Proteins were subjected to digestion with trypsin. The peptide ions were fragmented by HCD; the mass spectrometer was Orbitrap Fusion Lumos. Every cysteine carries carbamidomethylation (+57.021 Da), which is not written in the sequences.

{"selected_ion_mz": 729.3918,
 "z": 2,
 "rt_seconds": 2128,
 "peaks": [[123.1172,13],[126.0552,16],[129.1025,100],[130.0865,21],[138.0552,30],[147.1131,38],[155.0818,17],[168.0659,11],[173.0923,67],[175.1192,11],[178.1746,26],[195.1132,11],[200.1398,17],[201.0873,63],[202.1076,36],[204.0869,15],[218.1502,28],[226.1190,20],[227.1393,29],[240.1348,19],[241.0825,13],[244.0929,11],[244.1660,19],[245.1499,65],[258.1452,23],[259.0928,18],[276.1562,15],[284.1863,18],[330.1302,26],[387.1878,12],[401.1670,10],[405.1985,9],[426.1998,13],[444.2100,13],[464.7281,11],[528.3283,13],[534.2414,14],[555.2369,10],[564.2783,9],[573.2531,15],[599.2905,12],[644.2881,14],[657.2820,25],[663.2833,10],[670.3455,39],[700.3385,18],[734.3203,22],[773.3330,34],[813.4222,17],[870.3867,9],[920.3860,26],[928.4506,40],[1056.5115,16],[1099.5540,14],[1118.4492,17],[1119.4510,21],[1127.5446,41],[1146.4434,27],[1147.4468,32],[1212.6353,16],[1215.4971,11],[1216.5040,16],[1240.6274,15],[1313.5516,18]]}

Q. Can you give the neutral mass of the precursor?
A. 1456.769 Da, obtained as 2 × (m/z − 1.00728).

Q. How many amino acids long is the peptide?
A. Number of residues: 13.

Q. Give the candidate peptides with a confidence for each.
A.
- RAQQDTIDQAIAK, 0.99

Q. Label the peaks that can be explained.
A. {"147.1131": "y1 +K", "218.1502": "y2 +A", "599.2905": "b5", "700.3385": "b6 +T", "813.4222": "b7 +I", "928.4506": "b8 +D", "464.7281": "b8(2+)", "1056.5115": "b9 +Q", "1127.5446": "b10 +A", "564.2783": "b10(2+)", "1240.6274": "b11 +I", "129.1025": "y1-18", "130.0865": "y1-17", "200.1398": "y2-18", "1099.5540": "a10", "1212.6353": "a11"}

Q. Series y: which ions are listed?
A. y1 and y2.

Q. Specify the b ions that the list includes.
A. b5, b6, b7, b8, b9, b10 and b11.

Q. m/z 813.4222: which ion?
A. What appears at m/z 813.4222 is b7, namely the first 7 residues (RAQQDTI), charge 1+.

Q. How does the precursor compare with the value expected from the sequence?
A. The calculated m/z is 729.3890, so the error is +3.9 ppm.